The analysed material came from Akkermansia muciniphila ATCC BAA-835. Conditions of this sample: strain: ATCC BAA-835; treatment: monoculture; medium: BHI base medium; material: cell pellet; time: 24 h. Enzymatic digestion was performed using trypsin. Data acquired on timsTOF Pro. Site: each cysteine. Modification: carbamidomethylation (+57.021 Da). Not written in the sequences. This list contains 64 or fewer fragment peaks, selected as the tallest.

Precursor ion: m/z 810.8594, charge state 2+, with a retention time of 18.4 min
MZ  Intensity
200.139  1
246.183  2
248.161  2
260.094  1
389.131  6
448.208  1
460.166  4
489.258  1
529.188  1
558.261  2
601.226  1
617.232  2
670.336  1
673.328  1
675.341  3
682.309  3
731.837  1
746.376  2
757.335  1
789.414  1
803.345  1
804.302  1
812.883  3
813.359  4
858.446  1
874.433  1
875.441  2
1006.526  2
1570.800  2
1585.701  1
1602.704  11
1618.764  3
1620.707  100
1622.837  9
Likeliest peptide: CPMASAEQAWNDLK
How sure: 90%
Mods: only the fixed ones | Monoisotopic mass: 1619.7072 Da | Mass error: -1.8 ppm | Cleavages seen: 7 of 13 | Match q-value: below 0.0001 | Protein: NADH-quinone oxidoreductase subunit J (Amuc_1608, B2ULY4) | Organism: Akkermansia muciniphila | Order not fixed by the main ion series: C1-P2, S5-E7, N11-K14
Annotated peaks: prec at 1620.71 | b3 at 389.13 | b4 at 460.17 | y5 at 675.34 | y12++ at 682.31 | y6 at 746.38 | y7 M+1 at 875.44 | y4 at 489.26 | y7 at 874.43 | b5-H2O at 529.19